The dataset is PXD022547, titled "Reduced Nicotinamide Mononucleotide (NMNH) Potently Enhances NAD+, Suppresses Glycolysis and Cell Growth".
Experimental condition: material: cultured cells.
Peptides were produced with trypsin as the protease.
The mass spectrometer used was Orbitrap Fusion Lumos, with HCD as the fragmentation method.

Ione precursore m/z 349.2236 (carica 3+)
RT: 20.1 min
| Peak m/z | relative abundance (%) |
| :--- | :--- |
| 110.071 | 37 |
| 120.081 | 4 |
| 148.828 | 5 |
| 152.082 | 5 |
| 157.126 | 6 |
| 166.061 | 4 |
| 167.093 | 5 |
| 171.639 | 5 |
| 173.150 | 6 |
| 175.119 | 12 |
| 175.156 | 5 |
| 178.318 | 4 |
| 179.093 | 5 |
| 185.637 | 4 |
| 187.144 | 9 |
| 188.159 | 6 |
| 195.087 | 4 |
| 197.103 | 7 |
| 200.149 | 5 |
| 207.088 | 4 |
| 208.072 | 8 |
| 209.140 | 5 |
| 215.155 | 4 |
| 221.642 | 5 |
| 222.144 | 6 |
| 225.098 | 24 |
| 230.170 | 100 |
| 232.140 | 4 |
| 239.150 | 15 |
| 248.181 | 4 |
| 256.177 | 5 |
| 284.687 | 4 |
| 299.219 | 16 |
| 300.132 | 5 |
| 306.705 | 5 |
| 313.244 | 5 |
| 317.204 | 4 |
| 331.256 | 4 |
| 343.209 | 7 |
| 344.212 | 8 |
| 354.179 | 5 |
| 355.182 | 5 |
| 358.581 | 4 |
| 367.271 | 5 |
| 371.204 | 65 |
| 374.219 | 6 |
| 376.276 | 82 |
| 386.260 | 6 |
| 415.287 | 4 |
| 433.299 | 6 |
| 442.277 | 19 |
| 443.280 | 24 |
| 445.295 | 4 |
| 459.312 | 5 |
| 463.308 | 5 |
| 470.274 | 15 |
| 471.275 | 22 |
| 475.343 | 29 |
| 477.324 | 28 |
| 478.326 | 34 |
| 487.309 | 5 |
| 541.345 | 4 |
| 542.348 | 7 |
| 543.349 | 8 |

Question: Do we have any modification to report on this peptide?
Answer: Yes, list a TMT 6/10/11-plex tag on K7.

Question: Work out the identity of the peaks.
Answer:
ion	m/z
y1 +K(+229.16)	376.276
y2 +T	477.324
b2 +VR	256.177
b3 +D	371.204
b4 +V	470.274
y2-H2O	459.312
b2-NH3	239.150
b2-NH3++	120.081
b3-NH3	354.179
a3	343.209
a4	442.277
intact tag	230.170

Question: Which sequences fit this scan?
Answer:
1. VRDVVTK(+229.16) (98%)

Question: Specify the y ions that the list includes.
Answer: y1 and y2.

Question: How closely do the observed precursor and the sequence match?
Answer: Calculated m/z: 349.2238; error: -0.4 ppm.

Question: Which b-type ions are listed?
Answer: b2, b3 and b4.

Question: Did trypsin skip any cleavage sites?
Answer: The missed-cleavage count is 1, with no cut after R2.